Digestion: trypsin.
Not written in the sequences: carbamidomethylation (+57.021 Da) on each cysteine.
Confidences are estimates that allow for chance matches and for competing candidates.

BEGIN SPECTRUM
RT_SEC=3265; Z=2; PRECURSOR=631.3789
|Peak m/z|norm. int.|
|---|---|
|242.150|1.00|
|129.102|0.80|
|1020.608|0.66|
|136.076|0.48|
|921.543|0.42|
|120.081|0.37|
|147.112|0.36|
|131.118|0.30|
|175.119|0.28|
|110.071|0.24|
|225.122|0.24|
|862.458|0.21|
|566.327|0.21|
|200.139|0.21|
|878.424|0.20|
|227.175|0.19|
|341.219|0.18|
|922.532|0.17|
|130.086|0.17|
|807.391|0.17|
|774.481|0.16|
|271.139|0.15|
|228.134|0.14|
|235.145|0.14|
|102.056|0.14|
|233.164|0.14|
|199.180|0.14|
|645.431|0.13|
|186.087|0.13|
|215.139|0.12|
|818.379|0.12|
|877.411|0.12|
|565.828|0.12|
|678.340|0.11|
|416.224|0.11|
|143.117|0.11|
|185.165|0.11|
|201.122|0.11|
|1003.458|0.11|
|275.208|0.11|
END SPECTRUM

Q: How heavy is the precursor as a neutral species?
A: The m/z less the proton mass (1.00728), all multiplied by 2, is 1260.743 Da.

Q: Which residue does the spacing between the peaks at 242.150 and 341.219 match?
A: Spacing 99.069 -> valine (V), residue mass 99.068.

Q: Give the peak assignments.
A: 147.112 = y1 +K, 275.208 = y2 +K, 645.431 = y6, 774.481 = y7 +E, 921.543 = y8 +F, 1020.608 = y9 +V, 242.150 = b2 +IQ, 341.219 = b3 +V, 129.102 = y1-H2O, 130.086 = y1-NH3, 565.828 = y10-H2O++, 566.327 = y10-NH3++, 225.122 = b2-NH3, 200.139 = QV-CO internal, 201.122 = TV internal, 228.134 = QV internal, 102.056 = imm(E), 120.081 = imm(F)

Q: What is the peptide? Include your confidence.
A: IQVFEGTVIKK [99%]

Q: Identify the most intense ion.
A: mz=242.150; ion=b2; description=the first 2 residues (IQ), charge 1+